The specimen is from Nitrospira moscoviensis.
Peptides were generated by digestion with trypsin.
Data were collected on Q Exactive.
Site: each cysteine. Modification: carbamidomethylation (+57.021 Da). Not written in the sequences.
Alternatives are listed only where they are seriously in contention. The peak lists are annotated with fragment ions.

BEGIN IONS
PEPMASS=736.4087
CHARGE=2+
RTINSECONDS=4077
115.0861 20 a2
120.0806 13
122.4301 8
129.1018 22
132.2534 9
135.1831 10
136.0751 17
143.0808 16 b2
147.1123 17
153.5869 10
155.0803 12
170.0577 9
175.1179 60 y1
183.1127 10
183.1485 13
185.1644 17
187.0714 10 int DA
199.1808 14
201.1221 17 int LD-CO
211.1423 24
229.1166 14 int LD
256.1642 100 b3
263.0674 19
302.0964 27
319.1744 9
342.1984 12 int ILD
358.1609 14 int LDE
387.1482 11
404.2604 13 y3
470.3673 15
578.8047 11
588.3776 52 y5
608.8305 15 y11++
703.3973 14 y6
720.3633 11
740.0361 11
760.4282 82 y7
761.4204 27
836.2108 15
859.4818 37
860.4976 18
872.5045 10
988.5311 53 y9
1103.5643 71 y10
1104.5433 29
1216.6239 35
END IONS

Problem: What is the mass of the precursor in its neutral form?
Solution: Using (m/z − 1.00728) × 2, the mass is 1470.803 Da.

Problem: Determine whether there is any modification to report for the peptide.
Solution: Negative.

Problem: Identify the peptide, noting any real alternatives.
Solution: AAILDEVGDALTKR
Estimated confidence: 0.99

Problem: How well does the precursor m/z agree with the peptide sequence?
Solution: Since the calculated m/z is 736.4094, the error works out to -0.9 ppm.

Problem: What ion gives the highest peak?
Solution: That peak, m/z 256.1642, is b3: the first 3 residues (AAI), charge 1+.

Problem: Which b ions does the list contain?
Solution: b2 and b3.

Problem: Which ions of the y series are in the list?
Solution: y1, y3, y5, y6, y7, y9, y10 and y11.